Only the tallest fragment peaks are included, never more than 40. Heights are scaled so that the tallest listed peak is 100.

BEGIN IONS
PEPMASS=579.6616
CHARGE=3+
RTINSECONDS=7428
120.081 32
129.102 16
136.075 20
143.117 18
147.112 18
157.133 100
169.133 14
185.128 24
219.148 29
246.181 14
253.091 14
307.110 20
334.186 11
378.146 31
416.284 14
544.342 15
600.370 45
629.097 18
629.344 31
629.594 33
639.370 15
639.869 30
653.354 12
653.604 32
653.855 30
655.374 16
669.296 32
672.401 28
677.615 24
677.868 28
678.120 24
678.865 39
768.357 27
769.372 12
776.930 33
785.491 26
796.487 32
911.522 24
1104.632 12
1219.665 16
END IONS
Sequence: AIPVHDGYVLQQGIVK, 99%
Monoisotopic mass: 1735.9621 Da; Precursor mass error: +0.5 ppm; Share of listed intensity explained: 43%; Bonds covered: 10 of 15; Residues the ladder does not order: A1-I2, P3-V4, G7-V9, G13-I14
Matched peaks: 147.112 is y1 +K; 246.181 is y2 +V; 416.284 is y4 +GI; 544.342 is y5 +Q; 672.401 is y6 +Q; 785.491 is y7 +L; 1104.632 is y10 +GYV; 1219.665 is y11 +D; 678.865 is y12²⁺ +H; 776.930 is y14²⁺ +PV; 185.128 is b2 +AI; 129.102 is y1-H2O; 655.374 is y6-NH3; 157.133 is a2; 334.186 is int(PVH); 669.296 is int(PVHDGY); 136.075 is imm(Y)

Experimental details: organism=Homo sapiens. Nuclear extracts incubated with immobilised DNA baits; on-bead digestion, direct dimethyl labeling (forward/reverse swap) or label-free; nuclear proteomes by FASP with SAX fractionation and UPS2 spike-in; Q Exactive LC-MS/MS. The sample: strain: K562; treatment: none (nuclear proteome); extract: nuclear extract, FASP digest; method: label-free, UPS2 spike-in. Fragmentation by HCD.